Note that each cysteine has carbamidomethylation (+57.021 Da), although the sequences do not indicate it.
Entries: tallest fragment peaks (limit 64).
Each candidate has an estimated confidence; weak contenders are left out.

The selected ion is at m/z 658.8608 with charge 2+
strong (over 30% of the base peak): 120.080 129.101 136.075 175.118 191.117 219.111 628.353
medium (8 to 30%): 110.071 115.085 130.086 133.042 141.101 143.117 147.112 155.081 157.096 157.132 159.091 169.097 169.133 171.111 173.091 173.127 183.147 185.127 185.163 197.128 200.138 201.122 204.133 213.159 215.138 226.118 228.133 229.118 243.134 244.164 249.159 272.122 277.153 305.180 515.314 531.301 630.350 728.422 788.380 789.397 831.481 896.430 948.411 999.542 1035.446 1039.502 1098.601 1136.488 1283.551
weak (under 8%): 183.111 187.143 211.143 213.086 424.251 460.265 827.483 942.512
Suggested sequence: FAVGDVVNPITGK
Probability correct: 0.99
Modifications: none; Formula: C60H97N15O18; Explained intensity: 40%; Backbone bonds with an ion: 9 of 12; Order not fixed by the main ion series: F1-A2, V7-N8, P9-I10
Ions assigned: 120.080 is imm F, 129.101 is y1-18, 219.111 is b2, 191.117 is a2, 147.112 is y1, 999.542 is y10, 515.314 is y5, 272.122 is int(VGD), 228.133 is int(AVG), 305.180 is y3, 728.422 is y7, 1098.601 is y11, 130.086 is y1-17, 204.133 is y2, 942.512 is y9, 424.251 is int(VNPI), 827.483 is y8

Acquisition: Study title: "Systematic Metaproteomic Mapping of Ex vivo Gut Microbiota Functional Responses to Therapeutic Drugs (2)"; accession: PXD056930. Experimental condition: organism: human gut metagenome; material: feces (ex vivo cultured gut microbiota). Proteolysis: trypsin. For these measurements the instrument was Orbitrap Exploris 480 and fragmentation was done by HCD.